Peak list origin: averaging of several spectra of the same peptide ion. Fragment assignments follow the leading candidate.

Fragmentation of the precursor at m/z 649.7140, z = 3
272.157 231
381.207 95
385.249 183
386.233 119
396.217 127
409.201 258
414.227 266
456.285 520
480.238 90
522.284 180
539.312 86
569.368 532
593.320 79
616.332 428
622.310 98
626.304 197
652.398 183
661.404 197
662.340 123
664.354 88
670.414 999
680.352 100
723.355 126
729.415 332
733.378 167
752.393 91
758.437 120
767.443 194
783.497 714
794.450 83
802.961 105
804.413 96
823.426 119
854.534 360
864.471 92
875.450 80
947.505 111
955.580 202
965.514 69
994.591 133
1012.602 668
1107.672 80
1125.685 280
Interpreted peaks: 272.157: b3 | 385.249: y3 | 386.233: a5 | 396.217: b5-18 | 409.201: internal PDPV | 414.227: b5 | 456.285: y4 | 522.284: internal PDPVL | 539.312: internal PVLGTA | 569.368: y5 | 626.304: b7 | 661.404: y13^2 | 670.414: y6 | 723.355: b8 | 758.437: y15-18^2 | 767.443: y15^2 | 783.497: y7 | 794.450: y16-17^2 | 802.961: y16^2 | 804.413: b9-18 | 854.534: y8 | 955.580: y9 | 994.591: y10-18 | 1012.602: y10 | 1107.672: y11-18 | 1125.685: y11
Peptide: SLAAAPDPVLGTALTLALPR
Match confidence: 0.99
PTMs: none | Calculated mass: 1946.1201 Da | Order not fixed by the main ion series: S1-A3, P6-D7, L18-R20

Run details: organism=Zea mays. Spectra were acquired by CID fragmentation.